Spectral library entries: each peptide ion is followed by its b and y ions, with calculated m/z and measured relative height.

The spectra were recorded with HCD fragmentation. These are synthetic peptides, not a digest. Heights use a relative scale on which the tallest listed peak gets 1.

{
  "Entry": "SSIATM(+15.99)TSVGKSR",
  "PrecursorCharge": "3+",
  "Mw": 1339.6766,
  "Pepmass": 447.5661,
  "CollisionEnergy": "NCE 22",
  "ions": [[527.271, 1.00, "y10++"], [583.814, 0.55, "y11++"], [491.753, 0.32, "y9++"], [175.071, 0.13, "b2"], [441.229, 0.09, "y8++"], [627.330, 0.08, "y12++"], [288.155, 0.05, "b3"], [359.193, 0.03, "b4"], [734.416, 0.02, "y7"], [546.336, 0.01, "y5"], [633.368, 0.01, "y6"], [367.711, 0.01, "y7++"], [262.151, 0.01, "y2"], [224.137, 0.01, "y4++"], [881.451, 0.01, "y8"], [175.119, 0.01, "y1"], [273.672, 0.01, "y5++"], [317.188, 0.01, "y6++"]]
}

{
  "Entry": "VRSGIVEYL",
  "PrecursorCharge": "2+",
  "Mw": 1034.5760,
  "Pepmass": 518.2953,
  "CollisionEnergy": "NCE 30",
  "ions": [[741.425, 1.00, "b7"], [904.489, 0.27, "b8"], [295.165, 0.26, "y2"], [612.383, 0.23, "b6"], [132.102, 0.16, "y1"], [513.314, 0.11, "b5"], [371.216, 0.03, "b7++"], [452.748, 0.01, "b8++"], [256.177, 0.01, "b2"], [306.695, 0.01, "b6++"], [424.208, 0.01, "y3"], [400.230, 0.01, "b4"]]
}

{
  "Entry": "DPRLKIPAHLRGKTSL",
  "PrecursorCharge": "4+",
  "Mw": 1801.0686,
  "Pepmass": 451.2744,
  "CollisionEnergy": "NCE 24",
  "ions": [[540.320, 1.00, "y10++"], [360.549, 0.38, "y10+++"], [362.229, 0.17, "b6++"], [505.298, 0.12, "y5"], [610.367, 0.08, "b5"], [398.244, 0.08, "y11+++"], [305.687, 0.05, "b5++"], [596.862, 0.04, "y11++"], [491.793, 0.04, "y9++"], [723.451, 0.04, "b6"], [132.102, 0.03, "y1"], [456.275, 0.03, "y8++"], [446.274, 0.01, "b8++"], [482.272, 0.01, "b4"], [219.134, 0.01, "y2"]]
}

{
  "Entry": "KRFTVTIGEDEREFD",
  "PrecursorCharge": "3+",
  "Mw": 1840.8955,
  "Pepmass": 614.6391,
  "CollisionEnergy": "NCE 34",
  "ions": [[996.391, 1.00, "y8"], [695.299, 0.43, "y5"], [810.326, 0.35, "y6"], [733.436, 0.32, "b6"], [134.045, 0.18, "y1"], [632.388, 0.17, "b5"], [939.369, 0.15, "y7"], [1109.475, 0.14, "y9"], [566.257, 0.11, "y4"], [533.319, 0.10, "b4"], [367.221, 0.08, "b6++"], [903.541, 0.07, "b8"], [281.113, 0.07, "y2"], [781.402, 0.05, "b13++"], [846.520, 0.05, "b7"]]
}